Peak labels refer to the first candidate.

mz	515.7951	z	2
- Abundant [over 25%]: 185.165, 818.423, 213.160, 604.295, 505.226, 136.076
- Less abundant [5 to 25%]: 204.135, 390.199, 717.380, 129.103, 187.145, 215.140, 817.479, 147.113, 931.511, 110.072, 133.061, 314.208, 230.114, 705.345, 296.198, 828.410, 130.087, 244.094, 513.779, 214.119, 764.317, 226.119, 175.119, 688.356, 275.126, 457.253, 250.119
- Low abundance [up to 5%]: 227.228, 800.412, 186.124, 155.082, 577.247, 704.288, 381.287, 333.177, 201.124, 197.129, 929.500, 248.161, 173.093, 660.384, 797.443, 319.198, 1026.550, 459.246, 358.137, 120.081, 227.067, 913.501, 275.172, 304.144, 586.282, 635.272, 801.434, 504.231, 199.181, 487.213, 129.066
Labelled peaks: y1+ +K at 147.113 | y2+ +G at 204.135 | y3+ +E at 333.177 | y4+ +G at 390.199 | y5+ +D at 505.226 | y6+ +V at 604.295 | y7+ +L at 717.380 | y8+ +T at 818.423 | y9+ +L at 931.511 | b2+ +VL at 213.160 | b3+ +T at 314.208 | y1-H2O+ at 129.103 | y1-NH3+ at 130.087 | y2-H2O+ at 186.124 | y5-H2O+ at 487.213 | y6-H2O+ at 586.282 | y8-H2O+ at 800.412 | y9-H2O+ at 913.501 | y9-H2O++ at 457.253 | b3-H2O+ at 296.198 | a2+ at 185.165 | internal-LT-CO at 187.145 | internal-LT-H2O at 197.129 | internal-LT at 215.140 | internal-GEG at 244.094
Top candidate: VLTLVDGEGK
Estimated confidence: 99%
Modified residues: none | Chemical formula: C45H79N11O16 | Calculated monoisotopic mass: 1029.5706 Da | Precursor error: +4.9 ppm | Intensity explained: 68% | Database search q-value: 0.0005 | Source protein: Replication protein A 14 kDa subunit (rpa3, Q7ZUZ6) | Position in protein: 40-49 | Organism: Danio rerio | Observed mass: 1029.576 Da | Order taken from the database: none

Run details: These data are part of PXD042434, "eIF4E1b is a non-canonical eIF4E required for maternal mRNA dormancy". The sample under study is from Danio rerio. Proteolysis was carried out with trypsin. Fragmentation | HCD.